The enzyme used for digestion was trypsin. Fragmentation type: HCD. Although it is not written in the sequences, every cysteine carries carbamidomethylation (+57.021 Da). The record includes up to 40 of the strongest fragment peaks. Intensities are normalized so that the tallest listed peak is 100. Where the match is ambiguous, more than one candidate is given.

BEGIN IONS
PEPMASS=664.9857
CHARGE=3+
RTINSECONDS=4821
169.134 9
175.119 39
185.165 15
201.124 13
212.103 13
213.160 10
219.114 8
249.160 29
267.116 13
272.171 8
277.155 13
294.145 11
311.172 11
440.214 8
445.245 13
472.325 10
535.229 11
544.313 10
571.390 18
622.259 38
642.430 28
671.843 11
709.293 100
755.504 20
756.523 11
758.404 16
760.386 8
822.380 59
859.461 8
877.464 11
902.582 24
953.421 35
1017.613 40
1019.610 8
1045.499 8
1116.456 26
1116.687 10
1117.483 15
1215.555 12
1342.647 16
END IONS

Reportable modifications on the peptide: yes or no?
No.

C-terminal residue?
Arginine, i.e. R.

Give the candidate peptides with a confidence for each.
LYATESIVYMLSSNMDR (99%)

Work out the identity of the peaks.
709.293 = y6, 822.380 = y7, 175.119 = y1, 622.259 = y5, 953.421 = y8, 249.160 = a2, 185.165 = internal IV-CO, 201.124 = internal SI, 277.155 = b2, 1215.555 = y10, 535.229 = y4, 877.464 = b8, 213.160 = internal IV, 859.461 = b8-H2O, 760.386 = b7-H2O

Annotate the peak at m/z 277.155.
For m/z 277.155, the assignment is b2: the first 2 residues (LY), charge 1+.

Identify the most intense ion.
m/z 709.293: y6, the last 6 residues (SSNMDR), charge 1+.

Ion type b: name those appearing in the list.
b2 and b8.

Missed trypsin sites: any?
None present.